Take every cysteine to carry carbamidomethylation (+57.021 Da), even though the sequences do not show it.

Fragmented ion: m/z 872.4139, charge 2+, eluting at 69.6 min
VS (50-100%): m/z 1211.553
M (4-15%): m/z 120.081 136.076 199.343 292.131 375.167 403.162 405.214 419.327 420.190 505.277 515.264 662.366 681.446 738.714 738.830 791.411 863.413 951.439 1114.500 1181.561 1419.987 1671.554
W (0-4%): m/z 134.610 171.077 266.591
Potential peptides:
1) QSGFLPYCEPVYQR [highly likely]
PTMs: only the fixed ones
Chemical formula: C79H114N20O23S
Error: +2.6 ppm
Explained intensity: 72%
Observed mass: 1742.813 Da
Peak assignments: immonium F at 120.081 | immonium Y at 136.076 | YQ internal at 292.131 | b(4)-NH3 at 403.162 | SGFL internal at 405.214 | b(4) at 420.190 | b(5)-H2O at 515.264 | y(5) at 662.366 | y(6) at 791.411 | prec-H2O++ at 863.413 | y(7) at 951.439 | y(8) at 1114.500 | y(9) at 1211.553

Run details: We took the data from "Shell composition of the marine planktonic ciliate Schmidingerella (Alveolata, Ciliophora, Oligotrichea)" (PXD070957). The study identifies the proteins that make up the shell of the tintinnid ciliate Schmidingerella. Shells from a monoclonal culture were digested with different proteases, and the peptides were sequenced de novo by tandem MS and matched to a single-cell transcriptome-derived reference proteome. Digest samples differ only in the protease used, with no biological replication. The sample: organism: Schmidingerella; strain: SPMC 176; material: shells; medium: artificial seawater with f/2 medium, fed Heterocapsa triquetra and Isochrysis galbana; extract: proteinase K then trypsin digest. Digestion of the proteins employed trypsin. The mass spectrometer used was Q Exactive, with HCD as the fragmentation method.